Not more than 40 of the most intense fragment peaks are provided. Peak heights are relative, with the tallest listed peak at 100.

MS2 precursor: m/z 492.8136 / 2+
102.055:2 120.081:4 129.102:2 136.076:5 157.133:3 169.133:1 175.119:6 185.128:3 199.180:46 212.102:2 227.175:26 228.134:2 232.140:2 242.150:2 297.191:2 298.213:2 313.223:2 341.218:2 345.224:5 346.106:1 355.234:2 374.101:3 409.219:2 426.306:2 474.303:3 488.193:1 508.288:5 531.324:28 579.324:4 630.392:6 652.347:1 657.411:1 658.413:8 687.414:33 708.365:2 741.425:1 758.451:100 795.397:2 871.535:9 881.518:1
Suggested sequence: LLAGVGSVLR, 0.99
Modified residues: none
Chemical formula: C44H81N13O12
Observed mass: 983.613 Da
Residues the ladder does not order: S7-L9
Ions assigned: 758.451: y8, 199.180: a2, 687.414: y7, 531.324: y5, 227.175: b2, 871.535: y9, 630.392: y6, 175.119: y1, 157.133: LA-CO internal, 185.128: LA internal, 474.303: y4, 242.150: LAG internal, 341.218: LAGV internal, 355.234: b4, 298.213: b3, 228.134: AGV internal, 741.425: y8-NH3

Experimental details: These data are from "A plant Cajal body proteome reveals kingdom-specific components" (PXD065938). Derived from Nicotiana benthamiana. Recorded for this sample: material: leaf nuclear fractions and isolated Cajal bodies; extract: fluorescence-activated sorted nuclei and particles, crosslink reversed; method: label-free, Orbitrap Exploris 480, top20 HCD; pooled peak list. The digesting enzyme was trypsin. Fragment peaks have been charge-reduced to 1+ wherever their charge could be determined.